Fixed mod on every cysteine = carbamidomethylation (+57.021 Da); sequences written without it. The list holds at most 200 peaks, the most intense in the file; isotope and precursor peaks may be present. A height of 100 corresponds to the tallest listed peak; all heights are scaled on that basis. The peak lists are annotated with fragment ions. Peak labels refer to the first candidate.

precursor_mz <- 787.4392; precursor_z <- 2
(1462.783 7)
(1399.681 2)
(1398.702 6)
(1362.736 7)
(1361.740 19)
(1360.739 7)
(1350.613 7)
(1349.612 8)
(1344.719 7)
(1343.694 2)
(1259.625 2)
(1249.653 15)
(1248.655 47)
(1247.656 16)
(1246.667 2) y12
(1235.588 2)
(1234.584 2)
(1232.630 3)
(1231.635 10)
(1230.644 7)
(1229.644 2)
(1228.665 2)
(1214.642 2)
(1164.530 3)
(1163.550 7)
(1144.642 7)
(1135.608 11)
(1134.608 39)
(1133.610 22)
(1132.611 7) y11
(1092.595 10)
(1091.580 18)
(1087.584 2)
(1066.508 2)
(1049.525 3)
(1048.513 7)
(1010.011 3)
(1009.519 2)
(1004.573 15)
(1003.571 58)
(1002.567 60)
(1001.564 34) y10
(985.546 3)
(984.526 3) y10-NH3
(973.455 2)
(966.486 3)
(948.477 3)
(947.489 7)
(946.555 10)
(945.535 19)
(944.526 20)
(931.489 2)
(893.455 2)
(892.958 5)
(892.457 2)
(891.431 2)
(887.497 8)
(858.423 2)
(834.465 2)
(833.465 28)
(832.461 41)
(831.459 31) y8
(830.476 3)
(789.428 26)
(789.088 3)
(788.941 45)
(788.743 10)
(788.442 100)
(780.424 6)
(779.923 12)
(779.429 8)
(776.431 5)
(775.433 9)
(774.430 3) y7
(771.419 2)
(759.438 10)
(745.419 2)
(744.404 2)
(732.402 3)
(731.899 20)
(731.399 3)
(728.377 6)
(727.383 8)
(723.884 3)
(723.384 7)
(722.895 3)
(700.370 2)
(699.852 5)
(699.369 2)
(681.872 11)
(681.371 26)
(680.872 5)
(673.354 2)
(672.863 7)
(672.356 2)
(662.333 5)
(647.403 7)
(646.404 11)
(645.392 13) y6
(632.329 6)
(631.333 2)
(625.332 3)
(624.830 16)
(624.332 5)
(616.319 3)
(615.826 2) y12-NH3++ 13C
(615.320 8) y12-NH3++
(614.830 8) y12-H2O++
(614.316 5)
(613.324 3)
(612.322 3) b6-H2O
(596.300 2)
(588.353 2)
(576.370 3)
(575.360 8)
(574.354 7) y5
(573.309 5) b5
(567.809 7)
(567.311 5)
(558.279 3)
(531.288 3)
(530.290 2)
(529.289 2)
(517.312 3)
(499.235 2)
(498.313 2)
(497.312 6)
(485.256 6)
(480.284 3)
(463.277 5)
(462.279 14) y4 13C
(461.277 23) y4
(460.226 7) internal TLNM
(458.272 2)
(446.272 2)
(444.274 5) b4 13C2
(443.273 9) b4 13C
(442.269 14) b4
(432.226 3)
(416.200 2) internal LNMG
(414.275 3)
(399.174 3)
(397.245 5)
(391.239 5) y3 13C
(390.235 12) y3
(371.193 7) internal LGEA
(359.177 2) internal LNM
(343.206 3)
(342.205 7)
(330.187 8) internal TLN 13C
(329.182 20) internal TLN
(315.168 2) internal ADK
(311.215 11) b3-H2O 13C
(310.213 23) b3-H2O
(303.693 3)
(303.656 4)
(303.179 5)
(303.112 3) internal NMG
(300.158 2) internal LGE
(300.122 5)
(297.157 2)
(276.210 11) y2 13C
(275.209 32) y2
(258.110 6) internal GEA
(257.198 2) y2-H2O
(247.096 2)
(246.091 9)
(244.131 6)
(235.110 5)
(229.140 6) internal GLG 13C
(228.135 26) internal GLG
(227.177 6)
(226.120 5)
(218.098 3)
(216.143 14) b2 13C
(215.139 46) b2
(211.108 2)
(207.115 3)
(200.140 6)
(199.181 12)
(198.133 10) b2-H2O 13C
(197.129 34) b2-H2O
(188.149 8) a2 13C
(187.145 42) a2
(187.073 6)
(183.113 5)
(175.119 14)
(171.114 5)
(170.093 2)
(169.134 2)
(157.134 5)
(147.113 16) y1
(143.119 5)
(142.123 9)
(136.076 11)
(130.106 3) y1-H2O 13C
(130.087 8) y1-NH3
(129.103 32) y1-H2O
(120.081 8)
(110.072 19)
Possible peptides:
1) ITLNMGLGEAIADKK (confidence 99%)
Chemical formula: C68H120N18O22S
Calculated monoisotopic mass: 1572.8545 Da
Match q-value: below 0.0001
Neutral mass: 1572.864 Da
Order not shown by the fragments: I1-T2, G6-L7
Further peaks fit a co-eluting peptide: ILDADSGDIMLEQR/2 at m/z 788.39, with y1 175.119, b2 227.177, y2 303.179, b3 342.205, y6 789.428, y9 1048.513, y11 1234.584

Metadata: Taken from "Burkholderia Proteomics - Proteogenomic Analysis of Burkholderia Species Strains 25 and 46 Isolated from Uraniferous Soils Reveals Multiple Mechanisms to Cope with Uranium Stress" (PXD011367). Sample organism: Burkholderia sp. H5.7(2011). The digesting enzyme was trypsin. Note that the instrument was Q Exactive.